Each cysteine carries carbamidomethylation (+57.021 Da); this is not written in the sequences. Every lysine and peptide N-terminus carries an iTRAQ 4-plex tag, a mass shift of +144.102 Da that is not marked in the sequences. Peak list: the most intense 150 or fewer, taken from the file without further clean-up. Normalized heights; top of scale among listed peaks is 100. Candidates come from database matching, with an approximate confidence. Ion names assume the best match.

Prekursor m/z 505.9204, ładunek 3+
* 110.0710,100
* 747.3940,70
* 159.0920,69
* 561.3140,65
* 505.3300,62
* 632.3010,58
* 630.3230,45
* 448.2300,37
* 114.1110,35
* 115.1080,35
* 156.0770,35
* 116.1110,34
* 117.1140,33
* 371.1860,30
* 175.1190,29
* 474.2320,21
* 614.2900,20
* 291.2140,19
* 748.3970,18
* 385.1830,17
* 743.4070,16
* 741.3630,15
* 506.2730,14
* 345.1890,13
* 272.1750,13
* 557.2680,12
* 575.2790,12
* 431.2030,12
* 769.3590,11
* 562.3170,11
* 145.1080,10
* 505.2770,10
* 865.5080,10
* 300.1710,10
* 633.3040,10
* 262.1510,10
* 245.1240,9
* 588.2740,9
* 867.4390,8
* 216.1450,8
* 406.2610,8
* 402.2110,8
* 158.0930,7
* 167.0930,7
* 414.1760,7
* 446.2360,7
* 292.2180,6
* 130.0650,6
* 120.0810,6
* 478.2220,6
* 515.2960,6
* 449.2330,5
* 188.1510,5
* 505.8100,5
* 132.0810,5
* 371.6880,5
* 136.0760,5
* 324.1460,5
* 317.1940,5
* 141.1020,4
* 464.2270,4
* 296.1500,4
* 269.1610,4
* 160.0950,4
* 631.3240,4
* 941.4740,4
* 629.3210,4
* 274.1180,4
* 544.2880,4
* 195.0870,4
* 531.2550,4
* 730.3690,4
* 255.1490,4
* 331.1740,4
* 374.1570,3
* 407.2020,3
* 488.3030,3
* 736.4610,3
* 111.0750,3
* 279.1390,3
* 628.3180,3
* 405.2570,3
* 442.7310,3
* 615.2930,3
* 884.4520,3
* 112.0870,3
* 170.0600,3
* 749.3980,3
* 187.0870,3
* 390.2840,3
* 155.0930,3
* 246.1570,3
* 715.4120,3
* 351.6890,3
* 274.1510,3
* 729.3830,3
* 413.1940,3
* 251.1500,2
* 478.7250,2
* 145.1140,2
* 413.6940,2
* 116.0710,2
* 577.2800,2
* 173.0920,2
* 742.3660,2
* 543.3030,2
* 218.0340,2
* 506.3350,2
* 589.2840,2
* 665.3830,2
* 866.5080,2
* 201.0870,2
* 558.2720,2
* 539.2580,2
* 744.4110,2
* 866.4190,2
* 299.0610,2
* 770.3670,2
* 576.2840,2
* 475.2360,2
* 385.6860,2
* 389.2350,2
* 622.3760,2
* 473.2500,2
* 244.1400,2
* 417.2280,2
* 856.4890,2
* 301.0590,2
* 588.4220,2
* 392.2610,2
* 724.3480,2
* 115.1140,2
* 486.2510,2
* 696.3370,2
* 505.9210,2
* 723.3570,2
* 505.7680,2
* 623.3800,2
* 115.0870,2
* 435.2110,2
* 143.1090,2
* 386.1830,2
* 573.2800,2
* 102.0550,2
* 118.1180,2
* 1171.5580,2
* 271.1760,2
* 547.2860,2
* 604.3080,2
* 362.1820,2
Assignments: 175.1190 y1 +R, 262.1510 y2 +S, 448.2300 y3 +W, 561.3140 y4 +L, 747.3940 y5 +W, 884.4520 y6 +H, 442.7310 y6(2+), 941.4740 y7 +G, 1171.5580 y9 +ET, 216.1450 b1 +A, 345.1890 b2 +E, 474.2320 b3 +E, 575.2790 b4 +T, 632.3010 b5 +G, 769.3590 b6 +H, 385.1830 b6(2+), 478.2220 b7(2+) +W, 158.0930 y1-NH3, 244.1400 y2-H2O, 245.1240 y2-NH3, 431.2030 y3-NH3, 543.3030 y4-H2O, 544.2880 y4-NH3, 729.3830 y5-H2O, 730.3690 y5-NH3, 577.2800 y9-H2O(2+), 557.2680 b4-H2O, 614.2900 b5-H2O, 188.1510 a1, 317.1940 a2, 446.2360 a3, 547.2860 a4, 604.3080 a5, 741.3630 a6, 505.9210 precursor(3+), 167.0930 internal GH-CO, 195.0870 internal GH, 272.1750 internal WL-CO, 274.1180 internal WS, 296.1500 internal HW-CO, 300.1710 internal WL, 324.1460 internal HW, 486.2510 internal WLW, 573.2800 internal WLWS, 102.0550 Imm-E, 110.0710 Imm-H, 112.0870 Imm-R-NH3, 159.0920 Imm-W, 145.1080 tag ion, 114.1110 reporter ion, 115.1080 reporter ion, 115.1140 reporter ion, 116.1110 reporter ion, 117.1140 reporter ion, 111.0750 Imm-H iso1, 118.1180 reporter ion iso1, 160.0950 Imm-W iso1, 385.6860 b6(2+) iso1, 449.2330 y3 iso1, 475.2360 b3 iso1, 478.7250 b7(2+) iso1, 558.2720 b4-H2O iso1, 562.3170 y4 iso1, 576.2840 b4 iso1, 615.2930 b5-H2O iso1, 633.3040 b5 iso1, 742.3660 a6 iso1, 748.3970 y5 iso1, 749.3980 y5 iso2, 770.3670 b6 iso1
Interpretation: AEETGHWLWSR (confidence 0.99)
Chemical formula: C66[13C]3H98N19[15N]O19
Monoisotopic mass: 1514.7388 Da
Intensity explained: 66%
Bonds covered: 10 of 10
Measured neutral mass: 1514.739 Da

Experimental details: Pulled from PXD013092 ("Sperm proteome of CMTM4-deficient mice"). Sample source (organism): Mus musculus. Peptides were produced with trypsin as the protease. The instrument used was Q Exactive.